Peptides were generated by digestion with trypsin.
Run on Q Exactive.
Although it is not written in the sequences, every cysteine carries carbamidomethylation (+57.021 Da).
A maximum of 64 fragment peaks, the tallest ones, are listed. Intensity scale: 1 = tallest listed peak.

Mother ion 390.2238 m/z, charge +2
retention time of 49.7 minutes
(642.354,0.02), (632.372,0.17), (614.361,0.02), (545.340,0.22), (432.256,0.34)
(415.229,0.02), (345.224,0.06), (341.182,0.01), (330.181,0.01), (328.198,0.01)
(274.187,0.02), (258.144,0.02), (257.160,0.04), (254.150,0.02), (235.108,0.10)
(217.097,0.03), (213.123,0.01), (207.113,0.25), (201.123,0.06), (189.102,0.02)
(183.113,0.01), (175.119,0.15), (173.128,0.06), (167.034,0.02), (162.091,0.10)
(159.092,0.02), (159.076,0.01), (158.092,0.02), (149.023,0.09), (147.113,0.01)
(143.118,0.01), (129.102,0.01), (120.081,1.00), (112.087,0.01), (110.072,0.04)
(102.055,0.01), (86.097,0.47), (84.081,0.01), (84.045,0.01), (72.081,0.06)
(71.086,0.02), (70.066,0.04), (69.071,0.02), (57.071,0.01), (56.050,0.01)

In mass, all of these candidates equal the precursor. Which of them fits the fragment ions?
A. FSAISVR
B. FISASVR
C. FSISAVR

Candidate C. The number of matched b and y ions is 5 for A, 4 for B and 7 for C.

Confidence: high, 99%
Ion assignments:
72.081: Imm-V
86.097: Imm-L/I
112.087: Imm-R-17
120.081: Imm-F
158.092: y1-17
159.076: internal SA
173.128: internal SI-28
175.119: y1
183.113: internal SI-18
201.123: internal SI
207.113: a2
217.097: b2-18
235.108: b2
257.160: y2-17
258.144: internal SAV
274.187: y2
328.198: y3-17
330.181: b3-18
345.224: y3
415.229: y4-17
432.256: y4
545.340: y5
614.361: y6-18
632.372: y6